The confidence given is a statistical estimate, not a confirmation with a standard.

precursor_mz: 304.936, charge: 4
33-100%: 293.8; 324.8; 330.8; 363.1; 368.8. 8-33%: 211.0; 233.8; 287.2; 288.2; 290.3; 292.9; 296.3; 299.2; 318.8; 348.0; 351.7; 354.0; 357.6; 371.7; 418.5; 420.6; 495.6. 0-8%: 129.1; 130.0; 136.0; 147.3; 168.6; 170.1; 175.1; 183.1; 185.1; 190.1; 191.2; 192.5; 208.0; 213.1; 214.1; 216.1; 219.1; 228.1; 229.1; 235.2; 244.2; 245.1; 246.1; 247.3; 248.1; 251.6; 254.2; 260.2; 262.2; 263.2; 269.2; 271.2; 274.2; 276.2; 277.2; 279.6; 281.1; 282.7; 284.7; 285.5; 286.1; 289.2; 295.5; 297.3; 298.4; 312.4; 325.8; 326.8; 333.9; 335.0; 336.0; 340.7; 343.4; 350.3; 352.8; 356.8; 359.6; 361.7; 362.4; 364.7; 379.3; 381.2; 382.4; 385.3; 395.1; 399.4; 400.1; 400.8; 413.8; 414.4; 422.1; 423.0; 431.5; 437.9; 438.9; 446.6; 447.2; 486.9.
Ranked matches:
  LNPGVKLPNHK (prob. 0.80)
Neutral mass: 1215.715 Da
Peak annotations: 228.1 -> b(2) | 296.3 -> b(6)-H2O²⁺ or y(5)-NH3²⁺ | 330.8 -> y(9)³⁺ | 368.8 -> y(6)²⁺ or y(10)³⁺ | 418.5 -> y(7)²⁺ | 495.6 -> y(9)²⁺

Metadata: The sample was prepared from Acidithiobacillus caldus. Acetone-precipitated proteins dissolved in urea/thiourea, reduced with DTT, alkylated with iodoacetamide, digested with LysC then trypsin, desalted on STAGE tips; nano-LC with a 180 min gradient, Orbitrap MS/MS, positive mode, data-dependent acquisition. Sample conditions: strain: DSM 8584; genome: GCF_000175575.2; setting: axenic continuous culture, 38 °C; medium: Mackintosh basal salt medium with 5 mM potassium tetrathionate, pH 2.0. The enzyme used for digestion was trypsin. Instrument: LTQ Orbitrap Elite; fragmentation: CID. Expect fragment mass errors of up to 0.5 m/z.